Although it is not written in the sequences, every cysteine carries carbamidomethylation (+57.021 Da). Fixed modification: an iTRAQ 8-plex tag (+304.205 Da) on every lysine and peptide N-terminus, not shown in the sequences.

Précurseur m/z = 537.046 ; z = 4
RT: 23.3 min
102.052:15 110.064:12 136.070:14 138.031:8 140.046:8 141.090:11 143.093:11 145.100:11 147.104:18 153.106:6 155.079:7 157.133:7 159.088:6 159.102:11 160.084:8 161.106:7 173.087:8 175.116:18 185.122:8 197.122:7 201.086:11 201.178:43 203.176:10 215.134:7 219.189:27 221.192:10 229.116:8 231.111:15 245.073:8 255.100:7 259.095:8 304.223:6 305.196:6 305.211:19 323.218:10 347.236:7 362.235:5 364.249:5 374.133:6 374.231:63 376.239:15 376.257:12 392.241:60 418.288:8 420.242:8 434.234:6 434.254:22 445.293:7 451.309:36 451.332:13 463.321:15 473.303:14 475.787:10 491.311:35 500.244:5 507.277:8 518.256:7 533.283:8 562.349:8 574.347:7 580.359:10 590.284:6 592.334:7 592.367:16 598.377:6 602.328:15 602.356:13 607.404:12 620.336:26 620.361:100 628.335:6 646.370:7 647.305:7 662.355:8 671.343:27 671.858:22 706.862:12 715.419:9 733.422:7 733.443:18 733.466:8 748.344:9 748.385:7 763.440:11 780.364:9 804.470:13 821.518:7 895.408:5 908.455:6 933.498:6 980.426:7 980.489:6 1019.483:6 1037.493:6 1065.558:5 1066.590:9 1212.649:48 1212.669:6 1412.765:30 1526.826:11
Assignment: SVELAEFDEVDRK
Estimated confidence: near certain
Alternative assignments: none
Modifications: only the fixed ones | Molecular formula: C80[13C]14H153N23[15N]2O31 | Theoretical neutral mass: 2144.1575 Da | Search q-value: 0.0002 | Neutral mass: 2144.155 Da | Order not fixed by the main ion series: F7-D8, V10-K13
Ion assignments: 821.518 y4, 475.787 y5²⁺, 1212.649 y7, 671.343 y8²⁺, 706.862 y9²⁺, 392.241 b1, 491.311 b2, 620.361 b3, 733.443 b4, 804.470 b5, 662.355 y8-H2O²⁺, 473.303 b2-H2O, 602.356 b3-H2O, 715.419 b4-H2O, 364.249 a1, 463.321 a2, 592.367 a3, 500.244 internal-EVDR, 305.211 tag ion

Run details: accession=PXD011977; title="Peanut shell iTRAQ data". The sample was sourced from Arachis hypogaea. The sample: run type: fraction series; material: shell; extract: high-pH reversed-phase peptide fraction; itraq channels: mixed treatment conditions. The digestion used trypsin. The instrument in this experiment was TripleTOF 5600.